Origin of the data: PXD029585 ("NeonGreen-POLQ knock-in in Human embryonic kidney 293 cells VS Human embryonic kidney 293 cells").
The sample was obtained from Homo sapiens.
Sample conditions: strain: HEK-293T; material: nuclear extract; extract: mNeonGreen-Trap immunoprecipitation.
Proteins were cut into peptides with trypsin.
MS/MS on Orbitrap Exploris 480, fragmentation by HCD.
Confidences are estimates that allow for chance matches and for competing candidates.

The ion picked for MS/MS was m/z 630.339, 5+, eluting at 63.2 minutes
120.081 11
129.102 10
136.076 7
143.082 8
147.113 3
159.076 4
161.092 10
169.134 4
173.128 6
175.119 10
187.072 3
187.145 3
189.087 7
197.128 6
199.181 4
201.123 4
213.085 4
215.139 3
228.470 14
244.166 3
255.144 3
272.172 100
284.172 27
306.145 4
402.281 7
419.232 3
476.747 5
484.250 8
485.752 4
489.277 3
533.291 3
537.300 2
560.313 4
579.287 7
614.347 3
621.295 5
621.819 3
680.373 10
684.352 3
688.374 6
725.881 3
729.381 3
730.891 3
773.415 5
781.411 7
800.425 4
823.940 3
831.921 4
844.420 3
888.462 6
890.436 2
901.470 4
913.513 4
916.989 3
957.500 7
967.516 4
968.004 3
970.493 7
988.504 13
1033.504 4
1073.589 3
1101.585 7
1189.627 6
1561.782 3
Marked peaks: y1 (175.12), y2 (272.17), y4 (484.25), y6 (680.37), y9 (1033.50), y13++ (730.89), y15++ (823.94), y16++ (888.46), y17++ (916.99), y18++ (967.52), b2 (189.09), b7 (773.42), b8 (901.47), b9 (988.50), b10 (1101.59), y2-NH3 (255.14), b9-H2O (970.49), b9-H2O++ (485.75), a2 (161.09), a10 (1073.59), int(TG) (159.08), int(PV-CO) (169.13), int(SI-CO) (173.13), int(GE) (187.07), int(TL-CO) (187.15), int(PV) (197.13), int(SI) (201.12), int(DP) (213.09), int(TL) (215.14)
Proposed sequence: STTLRVDQSILTGESVSVIKHTDPVPDPR, near certain
Mods: none; Monoisotopic mass: 3146.6572 Da; Intensity explained: 57%; Cleavages seen: 15 of 28; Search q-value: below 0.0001; Order not shown by the fragments: S1-T2, T3-D7, S15-V16, S17-K20, H21-D23, P24-V25, P26-D27